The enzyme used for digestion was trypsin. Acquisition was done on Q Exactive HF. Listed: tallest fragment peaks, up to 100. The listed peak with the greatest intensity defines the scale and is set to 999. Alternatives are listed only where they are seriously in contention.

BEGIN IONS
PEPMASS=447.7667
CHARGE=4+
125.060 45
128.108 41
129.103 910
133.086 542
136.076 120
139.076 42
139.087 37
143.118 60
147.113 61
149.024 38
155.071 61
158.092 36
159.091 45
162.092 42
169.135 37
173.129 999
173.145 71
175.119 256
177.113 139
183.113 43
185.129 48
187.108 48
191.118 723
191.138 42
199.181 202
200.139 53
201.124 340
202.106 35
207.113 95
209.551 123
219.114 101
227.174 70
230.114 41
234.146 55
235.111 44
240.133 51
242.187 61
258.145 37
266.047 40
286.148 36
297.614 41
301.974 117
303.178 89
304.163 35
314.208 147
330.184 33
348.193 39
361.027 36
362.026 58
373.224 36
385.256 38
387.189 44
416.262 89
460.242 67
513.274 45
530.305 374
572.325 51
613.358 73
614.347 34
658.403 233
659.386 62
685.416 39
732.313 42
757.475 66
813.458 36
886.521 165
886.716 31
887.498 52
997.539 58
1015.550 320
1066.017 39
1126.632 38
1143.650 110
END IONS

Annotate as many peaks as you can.
175.119 y1 +R | 303.178 y2 +Q | 416.262 y3 +I | 530.305 y4 +N | 658.403 y5 +K | 757.475 y6 +V | 886.521 y7 +E | 1015.550 y8 +E | 1143.650 y9 +K | 572.325 y9^2 | 685.416 y11^2 +LL | 219.114 b2 +AF | 158.092 y1-NH3 | 286.148 y2-NH3 | 513.274 y4-NH3 | 997.539 y8-H2O | 1126.632 y9-NH3 | 191.118 a2 | 314.208 SIL internal | 330.184 FSI-H2O internal | 348.193 FSI internal | 387.189 KEE internal

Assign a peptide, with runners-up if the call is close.
AFSILLKEEVKNIQR (prob. 0.99)

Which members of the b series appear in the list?
b2.

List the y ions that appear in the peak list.
y1, y2, y3, y4, y5, y6, y7, y8, y9 and y11.

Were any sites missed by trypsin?
Missed cleavages: 2; C-terminal to K7 and K11.